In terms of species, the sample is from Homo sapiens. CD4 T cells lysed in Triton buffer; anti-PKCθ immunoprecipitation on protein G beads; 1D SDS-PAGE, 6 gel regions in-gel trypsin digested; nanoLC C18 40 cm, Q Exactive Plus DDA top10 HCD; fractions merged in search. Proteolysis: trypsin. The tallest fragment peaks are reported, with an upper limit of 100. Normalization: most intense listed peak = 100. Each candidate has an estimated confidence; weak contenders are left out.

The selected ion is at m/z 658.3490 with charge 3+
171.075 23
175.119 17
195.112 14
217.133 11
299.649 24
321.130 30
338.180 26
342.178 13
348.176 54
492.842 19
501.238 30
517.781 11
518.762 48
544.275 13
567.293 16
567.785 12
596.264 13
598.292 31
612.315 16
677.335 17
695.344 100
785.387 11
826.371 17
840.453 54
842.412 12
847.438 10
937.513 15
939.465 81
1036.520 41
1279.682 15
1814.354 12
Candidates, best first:
1. APKPEGFLPPPFPPPGGDR - strong, 90%
Modifications: none; Elemental formula: C94H137N23O24; Mass error: +2.3 ppm; Explained intensity: 73%; Bonds covered: 8 of 18; Stretches of unproven order: A1-L8, P15-D18
Fragment ions: {"y1": 175.119, "int PP": 195.112, "y6++": 299.649, "int PPF": 342.178, "y7++": 348.176, "y5": 501.238, "b10++": 517.781, "y10++": 518.762, "int PEGFL": 544.275, "y11++": 567.293, "y6": 598.292, "y7-H2O": 677.335, "y7": 695.344, "b8": 840.453, "y8": 842.412, "b9": 937.513, "y9": 939.465, "y10": 1036.520}